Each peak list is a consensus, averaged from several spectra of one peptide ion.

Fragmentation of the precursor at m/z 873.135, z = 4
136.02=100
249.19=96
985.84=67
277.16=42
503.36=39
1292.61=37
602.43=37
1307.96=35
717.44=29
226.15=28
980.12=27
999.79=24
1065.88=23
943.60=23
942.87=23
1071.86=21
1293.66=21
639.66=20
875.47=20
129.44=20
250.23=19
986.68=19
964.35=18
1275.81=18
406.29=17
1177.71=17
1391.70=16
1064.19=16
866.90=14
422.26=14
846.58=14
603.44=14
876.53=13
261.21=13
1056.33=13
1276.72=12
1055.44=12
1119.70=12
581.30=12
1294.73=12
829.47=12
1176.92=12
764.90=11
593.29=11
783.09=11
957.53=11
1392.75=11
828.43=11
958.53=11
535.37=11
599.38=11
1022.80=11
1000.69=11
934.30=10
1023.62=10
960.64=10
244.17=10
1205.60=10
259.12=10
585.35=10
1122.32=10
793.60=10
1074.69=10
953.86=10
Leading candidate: LYEEPKDPM[Oxidation]QDELGN[Deamidated]QGHVSMNNEDVGGQNK
Certainty: 35%
Could also be: LYEEPKDPM[Oxidation]Q[Deamidated]DELGNQGHVSMNNEDVGGQNK (35%); LYEEPKDPM[Oxidation]QDELGNQ[Deamidated]GHVSMNNEDVGGQNK (25%)
Peaks accounted for, assuming the first:
- 136.02: imm(Y)
- 244.17: y2-NH3
- 249.19: a2
- 261.21: y2
- 277.16: b2
- 406.29: b3
- 503.36: y5
- 535.37: b4
- 585.35: y6-NH3
- 602.43: y6
- 603.44: y6 13C
- 717.44: y7
- 764.90: y14(2+)
- 793.60: y15(2+)
- 828.43: y8-H2O
- 829.47: y8-NH3
- 846.58: y8
- 875.47: b7
- 876.53: b7 13C
- 943.60: y18(2+)
- 960.64: y9
- 985.84: y27(3+)
- 1074.69: y10
- 1119.70: b9
- 1122.32: y21(2+)
- 1205.60: y11
- 1292.61: y12
- 1293.66: y12 13C
- 1307.96: y24(2+)
- 1391.70: y13
- 1392.75: y13 13C

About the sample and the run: Organism of origin: Zea mays. Tandem mass spectra were obtained by HCD. Fragment masses are of low resolution, good to about 0.5 m/z.